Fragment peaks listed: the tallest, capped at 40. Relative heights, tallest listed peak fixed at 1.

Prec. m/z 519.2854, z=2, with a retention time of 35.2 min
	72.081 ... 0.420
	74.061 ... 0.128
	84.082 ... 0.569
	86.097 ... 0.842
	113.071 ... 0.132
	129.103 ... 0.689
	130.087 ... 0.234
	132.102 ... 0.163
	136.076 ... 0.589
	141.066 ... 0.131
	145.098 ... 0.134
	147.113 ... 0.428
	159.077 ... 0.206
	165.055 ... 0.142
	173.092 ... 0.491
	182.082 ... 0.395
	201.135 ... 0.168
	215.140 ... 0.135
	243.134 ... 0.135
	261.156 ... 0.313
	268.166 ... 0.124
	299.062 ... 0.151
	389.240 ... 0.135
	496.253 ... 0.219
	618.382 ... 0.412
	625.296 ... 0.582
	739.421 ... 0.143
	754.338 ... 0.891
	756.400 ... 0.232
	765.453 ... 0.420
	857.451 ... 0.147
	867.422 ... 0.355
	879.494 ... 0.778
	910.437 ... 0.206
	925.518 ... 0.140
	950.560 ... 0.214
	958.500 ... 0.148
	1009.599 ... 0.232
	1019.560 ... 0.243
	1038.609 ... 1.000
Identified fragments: 74.06 is immonium T, 84.08 is immonium K-NH3, 86.10 is immonium L/I, 129.10 is y1-H2O, 130.09 is y1-NH3, 141.07 is b2-H2O, 147.11 is y1, 159.08 is b2, 389.24 is y3, 618.38 is y5, 765.45 is y6, 879.49 is y7
Best match: GTNFTKLEK
Confidence in the match: 0.99
Runners-up: none in contention
Modified residues: none | Precursor mass error: +0.9 ppm | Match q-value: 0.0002 | Order not fixed by the main ion series: G1-T2, T5-K6, L7-E8

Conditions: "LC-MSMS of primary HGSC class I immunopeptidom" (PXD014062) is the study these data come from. Origin (species): Homo sapiens. The sample: material: ovarian tumor tissue; clinical group: high-grade serous ovarian carcinoma; extract: MHC class I immunoprecipitated peptides (W6/32). The workflow contained no protease digestion step. The instrument in this experiment was Q Exactive HF.